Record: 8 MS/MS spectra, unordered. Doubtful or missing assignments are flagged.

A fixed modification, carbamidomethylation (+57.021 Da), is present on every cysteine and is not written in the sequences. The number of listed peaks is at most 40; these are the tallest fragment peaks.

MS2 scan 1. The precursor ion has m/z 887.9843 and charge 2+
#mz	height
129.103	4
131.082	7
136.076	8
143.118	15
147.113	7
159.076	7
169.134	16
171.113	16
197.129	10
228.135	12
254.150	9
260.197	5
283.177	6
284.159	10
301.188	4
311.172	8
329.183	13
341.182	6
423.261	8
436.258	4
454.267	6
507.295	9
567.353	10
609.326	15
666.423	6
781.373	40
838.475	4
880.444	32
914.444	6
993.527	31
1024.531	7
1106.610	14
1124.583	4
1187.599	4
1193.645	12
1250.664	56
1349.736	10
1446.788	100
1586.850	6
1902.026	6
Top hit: GLGTPVGSLLVGDADYIK
Probability: 99%
Modifications: none
Elemental formula: C80H131N19O26
Explained intensity: 89%
Protein: Low specificity L-threonine aldolase (ltaE, A0AAW6NNY7)
Residues: 198-215
Precursor neutral mass: 1773.954 Da
Ion assignments: 129.103: y1-H2O; 131.082: internal-GT-CO; 136.076: imm Y; 143.118: a2; 147.113: y1; 159.076: internal-GT; 169.134: internal-PV-CO; 171.113: b2; 197.129: internal-PV; 228.135: b3; 254.150: internal-PVG; 260.197: y2; 301.188: a4; 311.172: b4-H2O; 329.183: b4; 341.182: internal-PVGS; 423.261: y3; 454.267: internal-PVGSL; 507.295: b6-H2O; 567.353: internal-PVGSLL; 609.326: y5; 781.373: y7; 880.444: y8; 993.527: y9; 1106.610: y10; 1193.645: y11; 1250.664: y12; 1349.736: y13; 1446.788: y14; 1586.850: y16-H2O

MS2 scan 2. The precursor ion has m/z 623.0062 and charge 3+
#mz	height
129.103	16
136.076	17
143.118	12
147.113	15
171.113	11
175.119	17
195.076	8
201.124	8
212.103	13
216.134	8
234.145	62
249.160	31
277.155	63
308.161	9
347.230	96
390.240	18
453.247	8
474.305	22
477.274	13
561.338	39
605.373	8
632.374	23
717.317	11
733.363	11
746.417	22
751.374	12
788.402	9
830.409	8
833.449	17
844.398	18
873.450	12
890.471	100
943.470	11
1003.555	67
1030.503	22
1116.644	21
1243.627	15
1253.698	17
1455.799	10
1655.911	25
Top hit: NPSITTHLLGSNASSVIR
Probability: 99%
Modifications: none
Elemental formula: C79H135N25O27
Explained intensity: 51%
Precursor neutral mass: 1865.997 Da
Ion assignments: 143.118: internal-LG-CO; 171.113: internal-LG; 175.119: y1; 195.076: b2-NH3; 201.124: internal-SI; 212.103: b2; 453.247: internal-ITTH; 474.305: y4; 561.338: y5; 632.374: y6; 733.363: b7-H2O; 746.417: y7; 751.374: b7; 833.449: y8; 873.450: y9-NH3; 890.471: y9; 1003.555: y10; 1116.644: y11; 1253.698: y12; 1455.799: y14; 1655.911: y16

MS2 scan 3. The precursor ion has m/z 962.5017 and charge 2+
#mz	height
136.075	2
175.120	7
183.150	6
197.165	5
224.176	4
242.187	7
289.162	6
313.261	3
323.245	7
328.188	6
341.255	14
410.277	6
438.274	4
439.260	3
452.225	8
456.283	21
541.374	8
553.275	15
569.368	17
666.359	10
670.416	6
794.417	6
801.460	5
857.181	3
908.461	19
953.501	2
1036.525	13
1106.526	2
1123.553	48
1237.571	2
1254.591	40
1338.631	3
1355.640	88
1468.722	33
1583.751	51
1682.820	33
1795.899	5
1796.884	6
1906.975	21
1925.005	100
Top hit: KLVDITMSQNQLTYNR
Probability: 50%
Other candidates: KLVDITMSQNQITYNR [50%]
Leucine and isoleucine cannot be told apart here.
Precursor neutral mass: 1922.989 Da
Ion assignments (best match): 136.075: imm Y; 175.120: y1; 224.176: b2-H2O; 242.187: b2; 289.162: y2; 313.261: a3; 323.245: b3-H2O; 328.188: internal-LVD; 341.255: b3; 438.274: b4-H2O; 439.260: b4-NH3; 452.225: y3; 456.283: b4; 541.374: a5; 553.275: y4; 569.368: b5; 666.359: y5; 670.416: b6; 794.417: y6; 801.460: b7; 908.461: y7; 953.501: precursor-H2O++; 1036.525: y8; 1106.526: y9-NH3; 1123.553: y9; 1237.571: y10-NH3; 1254.591: y10; 1355.640: y11; 1468.722: y12; 1583.751: y13; 1682.820: y14; 1795.899: y15; 1796.884: y15 13C

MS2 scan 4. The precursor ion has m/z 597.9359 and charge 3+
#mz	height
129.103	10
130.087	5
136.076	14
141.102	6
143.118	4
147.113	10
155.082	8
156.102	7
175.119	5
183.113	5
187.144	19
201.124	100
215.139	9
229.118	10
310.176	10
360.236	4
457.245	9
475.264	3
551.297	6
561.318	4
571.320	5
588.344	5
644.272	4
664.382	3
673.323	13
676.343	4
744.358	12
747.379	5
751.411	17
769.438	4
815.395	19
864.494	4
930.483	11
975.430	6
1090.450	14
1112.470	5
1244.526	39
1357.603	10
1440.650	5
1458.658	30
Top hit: KQTGGFQDSYDFDQR
Probability: 60%
Precursor neutral mass: 1790.786 Da
Ion assignments: 136.076: imm Y; 175.119: y1; 747.379: b7; 1112.470: b10; 1357.603: b12-NH3

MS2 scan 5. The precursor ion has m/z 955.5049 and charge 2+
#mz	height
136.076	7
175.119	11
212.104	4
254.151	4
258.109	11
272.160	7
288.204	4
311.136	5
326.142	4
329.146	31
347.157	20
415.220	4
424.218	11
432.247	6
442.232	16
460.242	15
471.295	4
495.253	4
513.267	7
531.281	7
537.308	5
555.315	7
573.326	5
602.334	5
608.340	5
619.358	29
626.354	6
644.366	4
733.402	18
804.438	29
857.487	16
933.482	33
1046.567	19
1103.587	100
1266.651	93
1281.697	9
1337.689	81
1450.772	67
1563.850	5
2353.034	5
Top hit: STSAILAYGLEANPSFIR
Probability: 99%
Modifications: none
Elemental formula: C86H136N22O27
Explained intensity: 88%
Precursor neutral mass: 1908.995 Da
Ion assignments: 136.076: imm Y; 175.119: y1; 212.104: internal-NP; 254.151: internal-SAI-H2O; 258.109: b3-H2O; 272.160: internal-SAI; 288.204: y2; 329.146: b4-H2O; 347.157: b4; 432.247: a5; 442.232: b5-H2O; 460.242: b5; 555.315: b6-H2O; 573.326: b6; 602.334: y5-NH3; 619.358: y5; 626.354: b7-H2O; 644.366: b7; 733.402: y6; 804.438: y7; 933.482: y8; 1046.567: y9; 1103.587: y10; 1266.651: y11; 1337.689: y12; 1450.772: y13; 1563.850: y14

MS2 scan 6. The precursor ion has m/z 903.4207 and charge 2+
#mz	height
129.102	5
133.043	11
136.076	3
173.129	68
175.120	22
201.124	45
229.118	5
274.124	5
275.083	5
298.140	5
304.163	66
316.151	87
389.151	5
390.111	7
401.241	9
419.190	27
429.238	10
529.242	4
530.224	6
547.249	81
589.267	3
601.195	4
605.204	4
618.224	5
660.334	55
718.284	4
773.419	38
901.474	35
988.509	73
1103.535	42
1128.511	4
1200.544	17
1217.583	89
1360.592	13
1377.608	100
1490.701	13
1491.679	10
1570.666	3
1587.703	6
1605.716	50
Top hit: TVDLCNDSQLIQDER
Probability: 99%
Modifications: only the fixed ones
Elemental formula: C72H120N22O30S
Explained intensity: 96%
Protein: Cation-transporting P-type ATPase (HWQ14_21750, A0A7H8UJQ0)
Residues: 397-411
Precursor neutral mass: 1804.827 Da
Ion assignments: 133.043: imm C(cam); 173.129: a2; 175.120: y1; 201.124: b2; 229.118: internal-DL; 274.124: internal-LC; 275.083: internal-CN; 298.140: b3-H2O; 304.163: y2; 316.151: b3; 389.151: internal-DLC; 390.111: internal-CND; 401.241: a4; 419.190: y3; 429.238: b4; 529.242: y4-H2O; 530.224: y4-NH3; 547.249: y4; 589.267: b5; 660.334: y5; 773.419: y6; 901.474: y7; 988.509: y8; 1103.535: y9; 1128.511: b10-H2O; 1200.544: y10-NH3; 1217.583: y10; 1360.592: y11-NH3; 1377.608: y11; 1490.701: y12; 1587.703: y13-H2O; 1605.716: y13

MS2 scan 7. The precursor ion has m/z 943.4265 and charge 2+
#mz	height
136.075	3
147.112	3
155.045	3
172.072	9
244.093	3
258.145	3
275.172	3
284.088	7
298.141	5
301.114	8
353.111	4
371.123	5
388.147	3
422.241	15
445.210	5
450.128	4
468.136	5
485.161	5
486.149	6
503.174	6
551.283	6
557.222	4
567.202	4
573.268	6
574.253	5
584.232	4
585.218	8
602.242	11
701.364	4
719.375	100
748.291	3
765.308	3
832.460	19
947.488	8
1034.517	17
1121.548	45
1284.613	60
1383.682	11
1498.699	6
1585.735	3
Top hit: GNESDVYSSDIPAEFQK
Probability: 99%
Modifications: none
Elemental formula: C81H120N20O32
Explained intensity: 95%
Precursor neutral mass: 1884.838 Da
Ion assignments: 136.075: imm Y; 147.112: y1; 155.045: b2-NH3; 172.072: b2; 244.093: internal-NE; 258.145: y2-NH3; 275.172: y2; 284.088: b3-NH3; 298.141: internal-PAE; 301.114: b3; 371.123: b4-NH3; 388.147: b4; 422.241: y3; 445.210: internal-PAEF; 485.161: b5-H2O; 486.149: b5-NH3; 503.174: b5; 551.283: y4; 573.268: internal-PAEFQ; 574.253: a6; 584.232: b6-H2O; 585.218: b6-NH3; 602.242: b6; 701.364: y6-H2O; 719.375: y6; 765.308: b7; 832.460: y7; 947.488: y8; 1034.517: y9; 1121.548: y10; 1284.613: y11; 1383.682: y12; 1498.699: y13; 1585.735: y14

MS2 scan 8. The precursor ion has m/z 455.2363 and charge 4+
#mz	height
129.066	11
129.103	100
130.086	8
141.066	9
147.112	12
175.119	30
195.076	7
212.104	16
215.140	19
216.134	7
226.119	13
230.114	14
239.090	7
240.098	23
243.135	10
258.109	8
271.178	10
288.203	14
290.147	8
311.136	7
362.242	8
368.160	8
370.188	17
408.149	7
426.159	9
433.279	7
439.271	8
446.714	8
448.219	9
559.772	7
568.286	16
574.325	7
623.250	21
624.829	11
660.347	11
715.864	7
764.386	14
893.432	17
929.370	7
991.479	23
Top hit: LEQQALNKESDEASKK
Probability: 99%
Modifications: none
Elemental formula: C75H128N22O30
Explained intensity: 44%
Protein: Chaperone protein ClpB (clpB, A0A7H8UE04)
Residues: 424-439
Precursor neutral mass: 1816.916 Da
Ion assignments: 129.103: y1-H2O; 130.086: y1-NH3; 147.112: y1; 215.140: a2; 243.135: b2; 362.242: y3; 433.279: y4; 559.772: y10-NH3++; 568.286: y10++; 624.829: y11++; 660.347: y12++; 715.864: y13-NH3++; 764.386: y7; 893.432: y8

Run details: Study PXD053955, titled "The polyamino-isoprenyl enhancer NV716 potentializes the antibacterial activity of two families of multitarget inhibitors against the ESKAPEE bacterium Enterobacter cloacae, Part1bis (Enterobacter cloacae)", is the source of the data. Material from Enterobacter cloacae was analysed. The study tests whether the membrane-permeabilizing enhancer NV716 lets oxadiazolone (OX) and cyclipostin/cyclophostin (CyC) inhibitors act on Enterobacter cloacae. It identifies their protein targets by click-chemistry activity-based protein profiling. Cultures were treated with alkyne probes iBPyneOX or CyC32yne plus NV716, or DMSO plus NV716 as the control. Biotin-clicked proteins were enriched on streptavidin and compared by label-free quantification. Protein cleavage by trypsin. MS/MS acquired on Q Exactive Plus. These are deconvoluted peaks, so an ion of higher charge, the precursor included, can appear at its 1+ m/z.